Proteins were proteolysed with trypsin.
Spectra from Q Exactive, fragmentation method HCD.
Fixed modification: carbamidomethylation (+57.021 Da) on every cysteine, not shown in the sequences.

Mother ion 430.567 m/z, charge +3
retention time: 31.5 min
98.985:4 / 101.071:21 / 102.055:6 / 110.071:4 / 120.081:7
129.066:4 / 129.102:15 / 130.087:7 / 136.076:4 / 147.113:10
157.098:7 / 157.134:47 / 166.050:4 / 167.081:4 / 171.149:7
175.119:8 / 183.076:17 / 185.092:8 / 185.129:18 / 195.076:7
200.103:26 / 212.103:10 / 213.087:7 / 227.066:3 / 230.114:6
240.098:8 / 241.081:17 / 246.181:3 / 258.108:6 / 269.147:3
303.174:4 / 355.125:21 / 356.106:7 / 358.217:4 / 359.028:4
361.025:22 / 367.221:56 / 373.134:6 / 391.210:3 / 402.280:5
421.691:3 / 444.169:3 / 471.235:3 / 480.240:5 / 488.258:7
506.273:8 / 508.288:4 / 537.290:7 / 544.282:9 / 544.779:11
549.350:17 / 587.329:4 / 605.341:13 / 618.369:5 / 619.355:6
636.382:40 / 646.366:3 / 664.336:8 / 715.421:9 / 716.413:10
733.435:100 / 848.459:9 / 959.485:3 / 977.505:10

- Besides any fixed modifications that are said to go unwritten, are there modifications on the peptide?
  No.

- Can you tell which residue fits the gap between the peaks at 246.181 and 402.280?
  Gap: 156.099 | Match: arginine (R) | Residue mass: 156.101

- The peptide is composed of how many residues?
  Residues: 11.

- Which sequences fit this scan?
  LAQEDPSFRVK
Match confidence: 99%

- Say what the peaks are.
  y6 (733.435), y6++ (367.221), a2 (157.134), y5 (636.382), int(AQ) (200.103), Q immonium (101.071), int(QED-H2O) (355.125), b2 (185.129), y4 (549.350), y1-H2O (129.102), y9-H2O++ M+1 (544.779), y8 (977.505), y1 (147.113), y6-NH3 (716.413), y9-H2O++ (544.282), y7 (848.459), y6-H2O (715.421), int(QE-H2O) (240.098), int(PS) (185.092), int(DP) (213.087), int(PSFR) (488.258), int(PS-CO) (157.098), y1-NH3 (130.087), F immonium (120.081), E immonium (102.055), int(QE-CO) (230.114), int(QE) (258.108), int(QED) (373.134), y5-NH3 (619.355), y3 (402.280), y5-H2O (618.369), int(PS-H2O) (167.081), y6-H2O++ (358.217), int(PSFRV) (587.329), y2 (246.181), y8-H2O (959.485), int(SFR) (391.210), int(AQED) (444.169)

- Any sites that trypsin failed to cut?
  The sequence shows 1: after R9.

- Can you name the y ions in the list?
  y1, y2, y3, y4, y5, y6, y7 and y8.

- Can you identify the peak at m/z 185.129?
  The ion b2 accounts for m/z 185.129: the first 2 residues (LA), charge 1+.